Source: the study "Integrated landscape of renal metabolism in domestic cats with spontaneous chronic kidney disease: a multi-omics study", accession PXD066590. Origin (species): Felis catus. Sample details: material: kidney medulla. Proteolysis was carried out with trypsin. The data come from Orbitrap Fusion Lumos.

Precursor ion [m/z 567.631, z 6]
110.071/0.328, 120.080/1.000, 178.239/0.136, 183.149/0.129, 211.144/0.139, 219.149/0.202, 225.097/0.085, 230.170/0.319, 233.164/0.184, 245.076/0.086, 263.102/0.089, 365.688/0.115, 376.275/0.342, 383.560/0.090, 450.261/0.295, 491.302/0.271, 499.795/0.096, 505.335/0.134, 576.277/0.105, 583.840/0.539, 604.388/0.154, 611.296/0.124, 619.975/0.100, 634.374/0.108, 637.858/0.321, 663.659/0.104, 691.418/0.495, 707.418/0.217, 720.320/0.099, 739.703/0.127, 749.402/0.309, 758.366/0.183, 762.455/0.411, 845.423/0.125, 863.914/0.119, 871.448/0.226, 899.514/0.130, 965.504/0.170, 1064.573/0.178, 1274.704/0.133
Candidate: FLSHC[Carbamidomethyl]LLVTLAC[Carbamidomethyl]HHPAEFTPAVHASLDK[TMT6plex]
Confidence: 99%
Mods: carbamidomethylation on C5, carbamidomethylation on C12 and a TMT 6/10/11-plex tag on K28 | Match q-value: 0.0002 | Observed mass: 3399.742 Da
Peaks accounted for:
376.28,y1
491.30,y2
604.39,y3
691.42,y4
762.46,y5
899.51,y6
450.26,y6 2+
499.80,y7 2+
583.84,y9 2+
739.70,y18 3+
758.37,b6
871.45,b7
845.42,b14 2+
619.98,b16 3+
233.16,a2
225.10,internal-SH
110.07,imm(H)
120.08,imm(F)
230.17,cleaved tag